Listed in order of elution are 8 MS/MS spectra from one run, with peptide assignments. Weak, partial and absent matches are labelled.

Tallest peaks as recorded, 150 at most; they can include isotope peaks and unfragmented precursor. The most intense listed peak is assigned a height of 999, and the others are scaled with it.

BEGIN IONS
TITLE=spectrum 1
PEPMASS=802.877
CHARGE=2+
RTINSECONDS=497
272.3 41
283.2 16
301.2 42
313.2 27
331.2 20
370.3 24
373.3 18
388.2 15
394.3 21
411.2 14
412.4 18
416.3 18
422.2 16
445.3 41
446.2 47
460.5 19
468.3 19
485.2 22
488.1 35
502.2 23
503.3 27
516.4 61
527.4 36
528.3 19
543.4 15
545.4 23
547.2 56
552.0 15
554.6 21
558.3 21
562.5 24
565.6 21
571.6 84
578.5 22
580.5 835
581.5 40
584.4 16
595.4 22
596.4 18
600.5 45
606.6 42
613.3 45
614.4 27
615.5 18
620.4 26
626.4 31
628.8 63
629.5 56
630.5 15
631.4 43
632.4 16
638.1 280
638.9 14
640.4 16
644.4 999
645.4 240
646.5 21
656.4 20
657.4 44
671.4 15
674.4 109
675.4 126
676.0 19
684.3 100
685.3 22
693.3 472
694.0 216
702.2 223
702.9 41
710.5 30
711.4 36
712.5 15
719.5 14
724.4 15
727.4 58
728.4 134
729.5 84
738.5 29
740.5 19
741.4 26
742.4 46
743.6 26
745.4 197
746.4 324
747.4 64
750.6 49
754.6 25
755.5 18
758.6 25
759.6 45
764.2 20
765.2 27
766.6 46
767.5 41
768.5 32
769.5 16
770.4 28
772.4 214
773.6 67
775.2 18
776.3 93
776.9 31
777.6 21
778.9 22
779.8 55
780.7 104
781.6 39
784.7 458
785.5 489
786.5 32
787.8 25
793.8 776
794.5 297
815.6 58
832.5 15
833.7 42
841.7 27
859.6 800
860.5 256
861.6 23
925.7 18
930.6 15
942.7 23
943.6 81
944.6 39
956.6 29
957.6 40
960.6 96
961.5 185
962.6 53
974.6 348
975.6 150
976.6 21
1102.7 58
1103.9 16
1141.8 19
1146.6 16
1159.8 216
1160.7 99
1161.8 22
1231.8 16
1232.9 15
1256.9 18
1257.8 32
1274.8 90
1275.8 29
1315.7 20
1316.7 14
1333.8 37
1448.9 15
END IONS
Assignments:
272.3  y2 +PR
644.4  y6
772.4  y7 +K
859.6  y8 +S
974.6  y9 +D
1102.7  y10 +K
1159.8  y11 +G
580.5  y11^2
1274.8  y12 +N[Deamidated]
638.1  y12^2
331.2  b3 +SNQ[Deamidated]
446.2  b4 +N[Deamidated]
503.3  b5 +G
631.4  b6 +K
746.4  b7 +D
961.5  b9 +SK
1333.8  b13
626.4  y6-H2O
956.6  y9-H2O
957.6  y9-NH3
571.6  y11-H2O^2
1257.8  y12-NH3
313.2  b3-H2O
485.2  b5-H2O
613.3  b6-H2O
728.4  b7-H2O
943.6  b9-H2O
1315.7  b13-H2O
793.8  p-H2O^2
632.4  b6+i
645.4  y6+i
747.4  b7+i
773.6  y7+i
860.5  y8+i
962.6  b9+i
975.6  y9+i
1103.9  y10+i
1160.7  y11+i
1275.8  y12+i
Peptide: SNQ[Deamidated]N[Deamidated]GKDSKPSSTPR
Confidence: 0.70
Other candidates: SN[Deamidated]QN[Deamidated]GKDSKPSSTPR - 0.25

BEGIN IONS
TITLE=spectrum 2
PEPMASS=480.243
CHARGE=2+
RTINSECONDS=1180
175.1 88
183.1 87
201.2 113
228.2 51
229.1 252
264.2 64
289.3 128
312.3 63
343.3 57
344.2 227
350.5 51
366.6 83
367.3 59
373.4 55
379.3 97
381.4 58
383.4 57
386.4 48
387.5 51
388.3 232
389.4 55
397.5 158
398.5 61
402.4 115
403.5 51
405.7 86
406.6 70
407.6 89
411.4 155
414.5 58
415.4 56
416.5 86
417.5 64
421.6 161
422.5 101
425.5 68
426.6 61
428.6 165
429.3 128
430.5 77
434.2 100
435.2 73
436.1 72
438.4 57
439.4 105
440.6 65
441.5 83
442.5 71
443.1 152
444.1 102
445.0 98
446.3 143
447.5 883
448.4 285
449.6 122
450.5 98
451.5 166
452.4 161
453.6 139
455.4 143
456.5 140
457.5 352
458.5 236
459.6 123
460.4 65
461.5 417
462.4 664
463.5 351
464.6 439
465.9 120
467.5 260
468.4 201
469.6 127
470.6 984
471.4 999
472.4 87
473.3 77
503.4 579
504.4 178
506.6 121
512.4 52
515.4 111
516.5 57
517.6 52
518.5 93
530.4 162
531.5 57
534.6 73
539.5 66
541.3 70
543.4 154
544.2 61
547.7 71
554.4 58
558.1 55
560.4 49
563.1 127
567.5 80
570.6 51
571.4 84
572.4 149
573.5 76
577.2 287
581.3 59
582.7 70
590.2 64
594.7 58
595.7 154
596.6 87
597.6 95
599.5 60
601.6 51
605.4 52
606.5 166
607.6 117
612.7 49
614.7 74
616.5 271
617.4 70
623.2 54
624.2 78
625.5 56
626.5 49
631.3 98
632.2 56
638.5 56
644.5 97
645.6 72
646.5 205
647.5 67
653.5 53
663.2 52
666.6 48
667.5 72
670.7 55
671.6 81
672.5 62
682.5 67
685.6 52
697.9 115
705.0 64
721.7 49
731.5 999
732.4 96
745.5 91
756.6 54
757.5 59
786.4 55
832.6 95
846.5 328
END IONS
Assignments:
175.1  y1 +R
289.3  y2 +N
388.3  y3 +V
503.4  y4 +D
616.5  y5 +L
731.5  y6 +N[Deamidated]
846.5  y7 +D
344.2  b3 +IDN[Deamidated]
572.4  b5 +LD
554.4  b5-H2O
653.5  b6-H2O
201.2  a2
471.4  p-H2O^2
389.4  y3+i
504.4  y4+i
617.4  y5+i
732.4  y6+i
Peptide: IDN[Deamidated]LDVNR
Confidence: 0.99
Chemical formula: C39H66N12O16
Calculated monoisotopic mass: 958.4720 Da
Explained intensity: 23%
Order not fixed by the main ion series: none

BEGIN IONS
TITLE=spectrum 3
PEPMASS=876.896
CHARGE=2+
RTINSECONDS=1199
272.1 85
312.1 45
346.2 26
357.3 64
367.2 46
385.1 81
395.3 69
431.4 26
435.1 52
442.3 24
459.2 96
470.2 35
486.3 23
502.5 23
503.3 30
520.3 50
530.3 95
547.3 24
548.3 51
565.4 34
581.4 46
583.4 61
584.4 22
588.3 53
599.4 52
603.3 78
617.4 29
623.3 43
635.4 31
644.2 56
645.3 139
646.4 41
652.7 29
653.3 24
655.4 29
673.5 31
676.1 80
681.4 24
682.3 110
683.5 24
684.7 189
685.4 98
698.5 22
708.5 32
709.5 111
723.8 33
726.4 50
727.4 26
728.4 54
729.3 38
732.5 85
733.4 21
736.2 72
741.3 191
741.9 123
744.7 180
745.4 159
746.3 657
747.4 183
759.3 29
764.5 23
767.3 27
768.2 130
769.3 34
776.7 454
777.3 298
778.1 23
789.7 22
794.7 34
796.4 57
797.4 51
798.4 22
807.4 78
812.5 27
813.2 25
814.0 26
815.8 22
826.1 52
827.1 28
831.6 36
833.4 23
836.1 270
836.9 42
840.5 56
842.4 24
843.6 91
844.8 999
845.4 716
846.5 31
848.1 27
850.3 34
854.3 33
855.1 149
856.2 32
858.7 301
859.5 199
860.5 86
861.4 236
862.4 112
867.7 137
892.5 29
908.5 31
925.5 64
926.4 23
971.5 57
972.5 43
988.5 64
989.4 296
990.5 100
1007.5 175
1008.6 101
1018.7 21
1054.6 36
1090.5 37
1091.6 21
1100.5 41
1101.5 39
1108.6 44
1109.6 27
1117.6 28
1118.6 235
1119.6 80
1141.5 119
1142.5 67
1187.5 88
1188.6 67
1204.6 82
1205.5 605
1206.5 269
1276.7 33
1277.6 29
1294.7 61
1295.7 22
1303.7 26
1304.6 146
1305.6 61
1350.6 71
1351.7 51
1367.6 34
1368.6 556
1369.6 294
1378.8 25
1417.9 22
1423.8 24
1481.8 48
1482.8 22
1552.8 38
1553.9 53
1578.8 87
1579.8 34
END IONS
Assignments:
312.1  y2 +HR
459.2  y3 +M[Oxidation]
588.3  y4 +Q[Deamidated]
645.3  y5 +G
746.3  y6 +T
861.4  y7 +D
989.4  y8 +Q
1118.6  y9 +E
1205.5  y10 +S
1368.6  y11 +Y
684.7  y11^2
1481.8  y12 +I
741.3  y12^2
1552.8  y13 +A
776.7  y13^2
272.1  b3 +TVA
385.1  b4 +I
548.3  b5 +Y
635.4  b6 +S
764.5  b7 +E
892.5  b8 +Q
1007.5  b9 +D
1108.6  b10 +T
1294.7  b12 +GQ[Deamidated]
1578.8  b14 +M[Oxidation]H
971.5  y8-H2O
1100.5  y9-H2O
1187.5  y10-H2O
1350.6  y11-H2O
732.5  y12-H2O^2
367.2  b4-H2O
530.3  b5-H2O
617.4  b6-H2O
1090.5  b10-H2O
357.3  a4
520.3  a5
867.7  p-H2O^2
646.4  y5+i
747.4  y6+i
862.4  y7+i
1008.6  b9+i
1109.6  b10+i
1119.6  y9+i
1188.6  y10-H2O+i
1206.5  y10+i
1295.7  b12+i
1351.7  y11-H2O+i
1369.6  y11+i
1482.8  y12+i
1579.8  b14+i
Peptide: TVAIYSEQDTGQ[Deamidated]M[Oxidation]HR
Confidence: 0.98
Chemical formula: C72H113N21O28S
Calculated monoisotopic mass: 1751.7785 Da
Explained intensity: 47%
Order not fixed by the main ion series: T1-V2

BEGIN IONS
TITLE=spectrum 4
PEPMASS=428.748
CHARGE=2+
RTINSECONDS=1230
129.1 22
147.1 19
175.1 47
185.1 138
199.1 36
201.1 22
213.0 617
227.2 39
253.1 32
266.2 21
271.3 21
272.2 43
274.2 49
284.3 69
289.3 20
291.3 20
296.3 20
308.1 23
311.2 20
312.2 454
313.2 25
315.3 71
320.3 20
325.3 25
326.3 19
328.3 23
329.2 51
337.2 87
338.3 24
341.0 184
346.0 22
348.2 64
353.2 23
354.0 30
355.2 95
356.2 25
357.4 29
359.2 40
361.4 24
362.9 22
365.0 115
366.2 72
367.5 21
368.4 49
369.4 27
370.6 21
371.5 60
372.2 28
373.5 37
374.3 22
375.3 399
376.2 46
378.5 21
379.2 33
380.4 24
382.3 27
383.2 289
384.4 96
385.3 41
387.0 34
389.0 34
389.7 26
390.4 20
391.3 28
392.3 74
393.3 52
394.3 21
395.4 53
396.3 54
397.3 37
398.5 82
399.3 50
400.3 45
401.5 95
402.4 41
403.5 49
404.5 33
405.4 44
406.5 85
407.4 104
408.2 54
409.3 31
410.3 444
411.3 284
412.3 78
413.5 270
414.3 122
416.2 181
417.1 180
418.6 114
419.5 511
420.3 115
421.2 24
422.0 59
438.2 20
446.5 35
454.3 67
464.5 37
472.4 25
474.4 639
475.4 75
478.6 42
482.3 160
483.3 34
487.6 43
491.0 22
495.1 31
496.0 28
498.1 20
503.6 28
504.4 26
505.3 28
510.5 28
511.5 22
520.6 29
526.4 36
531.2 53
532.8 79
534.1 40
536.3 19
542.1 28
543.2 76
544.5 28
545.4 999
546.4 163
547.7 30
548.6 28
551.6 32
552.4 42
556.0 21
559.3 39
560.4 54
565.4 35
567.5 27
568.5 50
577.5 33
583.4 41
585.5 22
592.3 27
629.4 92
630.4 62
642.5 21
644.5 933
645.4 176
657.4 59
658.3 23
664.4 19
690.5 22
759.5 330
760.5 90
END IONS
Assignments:
274.2  y2 +VR
375.3  y3 +T
474.4  y4 +V
545.4  y5 +A
644.5  y6 +V
759.5  y7 +D
213.0  b2 +PD
312.2  b3 +V
383.2  b4 +A
482.3  b5 +V
583.4  b6 +T
565.4  b6-H2O
664.4  b7-H2O
185.1  a2
355.2  a4
419.5  p-H2O^2
376.2  y3+i
384.4  b4+i
475.4  y4+i
483.3  b5+i
546.4  y5+i
645.4  y6+i
760.5  y7+i
Peptide: PDVAVTVR
Confidence: 0.99
Chemical formula: C37H65N11O12
Calculated monoisotopic mass: 855.4814 Da
Explained intensity: 50%
Order not fixed by the main ion series: V7-R8

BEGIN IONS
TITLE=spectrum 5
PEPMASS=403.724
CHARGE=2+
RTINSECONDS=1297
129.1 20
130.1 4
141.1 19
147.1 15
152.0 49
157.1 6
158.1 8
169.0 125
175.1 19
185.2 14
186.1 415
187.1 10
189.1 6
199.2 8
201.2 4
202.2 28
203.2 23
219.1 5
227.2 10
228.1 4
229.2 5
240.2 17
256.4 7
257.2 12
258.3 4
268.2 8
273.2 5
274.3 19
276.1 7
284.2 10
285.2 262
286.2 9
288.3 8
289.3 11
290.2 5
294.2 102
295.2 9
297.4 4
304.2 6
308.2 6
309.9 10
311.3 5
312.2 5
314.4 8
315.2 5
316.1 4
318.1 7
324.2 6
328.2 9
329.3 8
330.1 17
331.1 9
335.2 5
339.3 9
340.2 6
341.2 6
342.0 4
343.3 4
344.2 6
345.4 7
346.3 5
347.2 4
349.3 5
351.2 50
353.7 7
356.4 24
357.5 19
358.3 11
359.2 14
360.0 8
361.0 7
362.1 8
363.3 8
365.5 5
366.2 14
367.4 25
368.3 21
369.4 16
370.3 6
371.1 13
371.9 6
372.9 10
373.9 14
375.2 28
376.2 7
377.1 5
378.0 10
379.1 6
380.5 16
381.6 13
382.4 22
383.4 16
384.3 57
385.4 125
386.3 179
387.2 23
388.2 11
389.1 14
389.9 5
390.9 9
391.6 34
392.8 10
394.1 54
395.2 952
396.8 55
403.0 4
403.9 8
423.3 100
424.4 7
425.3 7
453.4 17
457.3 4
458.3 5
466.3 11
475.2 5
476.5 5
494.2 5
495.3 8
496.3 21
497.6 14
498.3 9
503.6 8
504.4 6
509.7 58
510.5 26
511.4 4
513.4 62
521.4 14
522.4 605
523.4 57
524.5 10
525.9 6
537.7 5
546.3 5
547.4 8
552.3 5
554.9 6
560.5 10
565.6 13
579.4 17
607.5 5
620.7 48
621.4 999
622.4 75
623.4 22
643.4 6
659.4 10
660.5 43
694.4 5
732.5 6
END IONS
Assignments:
294.2  y2 +FK
423.3  y3 +Q[Deamidated]
522.4  y4 +V
621.4  y5 +V
375.2  y6^2 +Q
186.1  b2 +GQ
285.2  b3 +V
384.3  b4 +V
513.4  b5 +Q[Deamidated]
660.5  b6 +F
169.0  b2-NH3
496.3  b5-NH3
395.2  p-H2O^2
424.4  y3+i
523.4  y4+i
622.4  y5+i
Peptide: GQVVQ[Deamidated]FK
Confidence: 0.99
Chemical formula: C37H59N9O11
Calculated monoisotopic mass: 805.4334 Da
Explained intensity: 68%
Order not fixed by the main ion series: none

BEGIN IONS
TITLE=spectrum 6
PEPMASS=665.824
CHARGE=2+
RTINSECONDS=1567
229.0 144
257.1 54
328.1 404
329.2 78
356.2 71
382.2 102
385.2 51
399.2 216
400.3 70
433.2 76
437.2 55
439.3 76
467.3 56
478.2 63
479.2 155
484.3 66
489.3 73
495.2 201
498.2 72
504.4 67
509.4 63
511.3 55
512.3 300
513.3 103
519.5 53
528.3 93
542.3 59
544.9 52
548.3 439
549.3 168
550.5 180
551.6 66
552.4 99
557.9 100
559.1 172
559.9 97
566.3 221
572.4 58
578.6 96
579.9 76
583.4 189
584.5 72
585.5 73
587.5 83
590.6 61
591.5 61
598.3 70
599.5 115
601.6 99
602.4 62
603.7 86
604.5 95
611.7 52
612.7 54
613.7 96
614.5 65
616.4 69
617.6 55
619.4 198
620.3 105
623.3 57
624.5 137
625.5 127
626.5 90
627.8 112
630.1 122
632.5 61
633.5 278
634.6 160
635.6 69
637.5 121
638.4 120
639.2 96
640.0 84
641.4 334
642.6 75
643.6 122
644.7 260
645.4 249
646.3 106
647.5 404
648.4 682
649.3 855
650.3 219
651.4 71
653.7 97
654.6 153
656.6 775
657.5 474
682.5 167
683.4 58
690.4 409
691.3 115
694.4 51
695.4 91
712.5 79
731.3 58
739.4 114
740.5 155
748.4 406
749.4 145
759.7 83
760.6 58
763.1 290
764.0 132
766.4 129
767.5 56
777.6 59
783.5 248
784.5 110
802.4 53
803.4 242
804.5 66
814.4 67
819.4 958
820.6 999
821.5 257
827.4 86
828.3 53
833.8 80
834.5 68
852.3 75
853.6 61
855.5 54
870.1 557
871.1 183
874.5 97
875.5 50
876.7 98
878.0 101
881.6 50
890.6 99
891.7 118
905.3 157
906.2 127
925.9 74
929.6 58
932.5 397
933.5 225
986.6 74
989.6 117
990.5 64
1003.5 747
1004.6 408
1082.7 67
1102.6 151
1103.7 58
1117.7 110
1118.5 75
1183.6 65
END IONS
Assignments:
385.2  y3 +NHD
548.3  y4 +Y
649.3  y5 +T
748.4  y6 +V
819.4  y7 +A
932.5  y8 +I
1003.5  y9 +A
1102.6  y10 +V
229.0  b2 +NN
328.1  b3 +V
399.2  b4 +A
512.3  b5 +I
583.4  b6 +A
682.5  b7 +V
783.5  b8 +T
731.3  y6-NH3
802.4  y7-NH3
382.2  b4-NH3
566.3  b6-NH3
929.6  b9-NH3
484.3  a5
656.6  p-H2O^2
400.3  b4+i
513.3  b5+i
549.3  y4+i
584.5  b6+i
650.3  y5+i
683.4  b7+i
749.4  y6+i
784.5  b8+i
933.5  y8+i
1004.6  y9+i
1103.7  y10+i
Peptide: NNVAIAVTYNHD
Confidence: 0.99
Chemical formula: C57H87N17O20
Calculated monoisotopic mass: 1329.6313 Da
Explained intensity: 37%
Order not fixed by the main ion series: N10-D12

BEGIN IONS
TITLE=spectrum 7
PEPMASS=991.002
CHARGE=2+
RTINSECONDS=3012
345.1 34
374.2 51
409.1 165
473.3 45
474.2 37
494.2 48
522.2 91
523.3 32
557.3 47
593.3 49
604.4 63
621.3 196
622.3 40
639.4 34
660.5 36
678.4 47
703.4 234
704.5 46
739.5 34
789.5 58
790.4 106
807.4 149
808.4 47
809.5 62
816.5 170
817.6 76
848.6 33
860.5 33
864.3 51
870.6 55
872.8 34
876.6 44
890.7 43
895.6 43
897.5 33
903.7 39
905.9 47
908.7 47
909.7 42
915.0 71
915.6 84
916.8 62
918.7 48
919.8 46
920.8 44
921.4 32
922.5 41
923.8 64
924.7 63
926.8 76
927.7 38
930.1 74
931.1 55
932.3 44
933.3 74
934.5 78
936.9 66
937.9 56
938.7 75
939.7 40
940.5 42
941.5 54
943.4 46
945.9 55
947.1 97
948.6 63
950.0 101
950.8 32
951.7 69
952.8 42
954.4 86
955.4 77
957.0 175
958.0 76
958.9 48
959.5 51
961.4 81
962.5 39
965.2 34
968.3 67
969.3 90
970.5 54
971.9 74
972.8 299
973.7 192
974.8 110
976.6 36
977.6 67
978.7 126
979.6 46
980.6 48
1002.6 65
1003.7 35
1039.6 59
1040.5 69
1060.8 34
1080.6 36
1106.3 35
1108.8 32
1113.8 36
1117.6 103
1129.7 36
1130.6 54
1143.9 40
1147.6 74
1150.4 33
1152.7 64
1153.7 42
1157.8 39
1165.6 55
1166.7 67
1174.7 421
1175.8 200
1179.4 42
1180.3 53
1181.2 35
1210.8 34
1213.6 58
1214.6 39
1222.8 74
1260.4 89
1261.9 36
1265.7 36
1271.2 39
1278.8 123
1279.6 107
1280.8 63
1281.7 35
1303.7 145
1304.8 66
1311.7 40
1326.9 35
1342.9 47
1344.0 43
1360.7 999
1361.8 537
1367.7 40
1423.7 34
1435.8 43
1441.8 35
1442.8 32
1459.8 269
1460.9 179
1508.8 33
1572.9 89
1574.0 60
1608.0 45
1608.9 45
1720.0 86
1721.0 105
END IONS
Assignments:
374.2  y3 +LNK
473.3  y4 +V
703.4  y6 +TQ[Deamidated]
816.5  y7 +I
915.6  y8 +V
1002.6  y9 +S
1117.6  y10 +D
1174.7  y11 +G
1303.7  y12 +E
1360.7  y13 +G
1459.8  y14 +V
1572.9  y15 +L
1720.0  y16 +F
409.1  b3 +NM[Oxidation]F
522.2  b4 +L
621.3  b5 +V
678.4  b6 +G
807.4  b7 +E
1165.6  b11
1278.8  b12 +I
1508.8  b14 +TQ[Deamidated]
1721.0  b16 +VL
1441.8  y14-H2O
604.4  b5-NH3
789.5  b7-H2O
790.4  b7-NH3
961.4  b9-H2O
1147.6  b11-H2O
494.2  a4
593.3  a5
523.3  b4+i
622.3  b5+i
704.5  y6+i
808.4  b7+i
817.6  y7+i
916.8  y8+i
1003.7  y9+i
1175.8  y11+i
1279.6  b12+i
1304.8  y12+i
1361.8  y13+i
1460.9  y14+i
1574.0  y15+i
Peptide: NM[Oxidation]FLVGEGDSVITQ[Deamidated]VLNK
Confidence: 0.95
Chemical formula: C86H141N21O30S
Calculated monoisotopic mass: 1979.9874 Da
Explained intensity: 49%
Order not fixed by the main ion series: N1-M2, T13-Q14, N17-K18

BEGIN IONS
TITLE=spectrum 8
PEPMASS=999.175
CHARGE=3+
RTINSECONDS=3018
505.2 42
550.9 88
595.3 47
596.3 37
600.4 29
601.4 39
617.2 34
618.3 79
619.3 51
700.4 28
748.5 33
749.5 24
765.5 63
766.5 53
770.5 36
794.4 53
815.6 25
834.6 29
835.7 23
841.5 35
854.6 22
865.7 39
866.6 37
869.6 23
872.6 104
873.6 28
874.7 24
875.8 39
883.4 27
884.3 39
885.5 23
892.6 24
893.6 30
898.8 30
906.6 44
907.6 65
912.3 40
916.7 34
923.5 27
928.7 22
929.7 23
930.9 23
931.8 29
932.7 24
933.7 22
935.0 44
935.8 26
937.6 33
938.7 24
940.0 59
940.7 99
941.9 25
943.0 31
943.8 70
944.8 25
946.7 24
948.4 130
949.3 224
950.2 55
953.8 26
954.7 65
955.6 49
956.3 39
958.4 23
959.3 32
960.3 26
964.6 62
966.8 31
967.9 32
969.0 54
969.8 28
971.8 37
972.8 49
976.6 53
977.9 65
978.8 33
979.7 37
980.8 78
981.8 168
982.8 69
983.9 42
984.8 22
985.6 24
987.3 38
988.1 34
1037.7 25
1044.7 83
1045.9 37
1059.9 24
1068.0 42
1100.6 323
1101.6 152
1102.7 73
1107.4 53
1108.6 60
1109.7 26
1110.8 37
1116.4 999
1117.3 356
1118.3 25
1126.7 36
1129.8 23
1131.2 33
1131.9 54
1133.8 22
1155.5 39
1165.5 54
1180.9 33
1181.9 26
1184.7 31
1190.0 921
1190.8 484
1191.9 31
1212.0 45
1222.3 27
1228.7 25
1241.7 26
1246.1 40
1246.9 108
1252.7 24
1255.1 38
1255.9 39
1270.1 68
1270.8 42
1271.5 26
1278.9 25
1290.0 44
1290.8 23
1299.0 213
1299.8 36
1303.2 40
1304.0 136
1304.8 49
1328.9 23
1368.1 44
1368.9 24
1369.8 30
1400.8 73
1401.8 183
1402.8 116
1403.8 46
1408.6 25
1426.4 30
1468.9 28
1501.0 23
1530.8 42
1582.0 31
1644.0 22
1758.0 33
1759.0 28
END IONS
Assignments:
1100.6  y10
550.9  y10^2
1116.4  y21^2
1190.0  y22^2 +F
505.2  b4
618.3  b5 +I
765.5  b6 +F
1468.9  b13
948.4  b17^2
1246.9  b23^2
1101.6  y10+i
Peptide: NFQ[Deamidated]NIFPPSATLHLSNIPPSVSEEDLK
Confidence: 0.45
Other candidates: NFQN[Deamidated]IFPPSATLHLSNIPPSVSEEDLK - 0.25; N[Deamidated]FQNIFPPSATLHLSNIPPSVSEEDLK - 0.25

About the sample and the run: The sample was sourced from Homo sapiens. Experimental condition: strain: HEK293T; material: cells; treatment: bait: MALAT1-targeting guide RNA; method: CARPID proximity labelling, LC-MS/MS. Proteolytic enzyme: trypsin. Fragment m/z values are accurate only to about 0.5.